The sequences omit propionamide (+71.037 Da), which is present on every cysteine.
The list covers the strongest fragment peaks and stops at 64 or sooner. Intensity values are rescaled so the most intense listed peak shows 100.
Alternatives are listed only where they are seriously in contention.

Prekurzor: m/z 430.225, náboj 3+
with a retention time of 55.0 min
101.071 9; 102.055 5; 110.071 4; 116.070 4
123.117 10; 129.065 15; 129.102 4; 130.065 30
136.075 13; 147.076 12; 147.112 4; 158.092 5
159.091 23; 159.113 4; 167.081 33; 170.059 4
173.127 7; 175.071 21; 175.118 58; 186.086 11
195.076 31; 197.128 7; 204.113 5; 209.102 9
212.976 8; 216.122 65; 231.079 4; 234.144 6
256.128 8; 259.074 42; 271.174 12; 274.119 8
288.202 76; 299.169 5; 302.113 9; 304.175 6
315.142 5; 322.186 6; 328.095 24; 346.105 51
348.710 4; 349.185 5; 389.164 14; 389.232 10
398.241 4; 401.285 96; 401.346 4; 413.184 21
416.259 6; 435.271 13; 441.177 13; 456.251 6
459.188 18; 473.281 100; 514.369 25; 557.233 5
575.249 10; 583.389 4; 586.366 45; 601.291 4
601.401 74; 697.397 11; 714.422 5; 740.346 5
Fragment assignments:
101.071 → immonium Q
147.076 → a2
158.092 → y1-NH3
159.091 → immonium W
175.071 → b2
175.118 → y1
256.128 → b3-H2O
271.174 → y2-NH3
288.202 → y2
299.169 → internal-QIG
389.164 → b4
416.259 → y3
456.251 → y4-NH3
473.281 → y4
557.233 → b5-H2O
575.249 → b5
586.366 → y5
697.397 → y6-NH3
714.422 → y6
Peptide call: SSVDWQIGQLR [0.99]
PTMs: none
Chemical formula: C56H89N17O18
Bond coverage: 8 of 10
Source protein: Argininosuccinate lyase (ASL, Q3SZJ0)
Taxon: Bos taurus
Residues whose order the peaks leave open: V3-D4

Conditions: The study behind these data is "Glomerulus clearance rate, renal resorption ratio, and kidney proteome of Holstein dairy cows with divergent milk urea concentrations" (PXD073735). The sample was prepared from Bos taurus. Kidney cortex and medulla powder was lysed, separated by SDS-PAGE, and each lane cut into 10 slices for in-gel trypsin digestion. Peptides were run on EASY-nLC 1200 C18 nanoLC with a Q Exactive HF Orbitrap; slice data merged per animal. The sample: strain: German Holstein; material: kidney cortex and medulla; medium: total mixed ration, 15% crude protein. Digested with trypsin. Spectra from Q Exactive HF.